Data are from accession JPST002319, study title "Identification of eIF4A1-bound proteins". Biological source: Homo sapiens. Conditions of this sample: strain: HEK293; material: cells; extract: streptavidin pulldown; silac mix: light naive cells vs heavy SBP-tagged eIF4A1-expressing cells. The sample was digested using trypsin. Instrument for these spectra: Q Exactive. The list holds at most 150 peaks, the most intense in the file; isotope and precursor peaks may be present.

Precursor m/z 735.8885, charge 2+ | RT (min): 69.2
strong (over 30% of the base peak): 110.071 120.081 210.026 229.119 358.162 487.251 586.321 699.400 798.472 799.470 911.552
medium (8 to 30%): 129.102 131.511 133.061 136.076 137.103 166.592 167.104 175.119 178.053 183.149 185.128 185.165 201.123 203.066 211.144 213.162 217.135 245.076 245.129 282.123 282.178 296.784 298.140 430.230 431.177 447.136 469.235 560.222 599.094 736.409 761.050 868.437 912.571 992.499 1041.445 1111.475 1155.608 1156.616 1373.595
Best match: SDIDEIVLVGGSTR[Label:13C(6)15N(4)]
Assignment confidence: firm
Competing matches: none close
Modified residues: a heavy SILAC label on R14; Chemical formula: C55[13C]6H105N13[15N]4O24; Theoretical neutral mass: 1469.7601 Da; Mass error: +1.6 ppm; Matched intensity: 58%; Cleavages seen: 10 of 13; Precursor neutral mass: 1469.762 Da; Order taken from the database: S1-D2, G11-T13
Peaks accounted for: y1 (185.128); int(IV-CO) (185.165); int(DI-CO) (201.123); b2 (203.066); int(IV) (213.162); int(DI) (229.119); int(DE) (245.076); b3-H2O (298.140); int(IDE) (358.162); y4 (430.230); b4 (431.177); y5-H2O (469.235); y5 (487.251); b5 (560.222); y6 (586.321); y7 (699.400); y8 (798.472); y8 13C (799.470); y9 (911.552); y11 (1155.608); y11 13C (1156.616)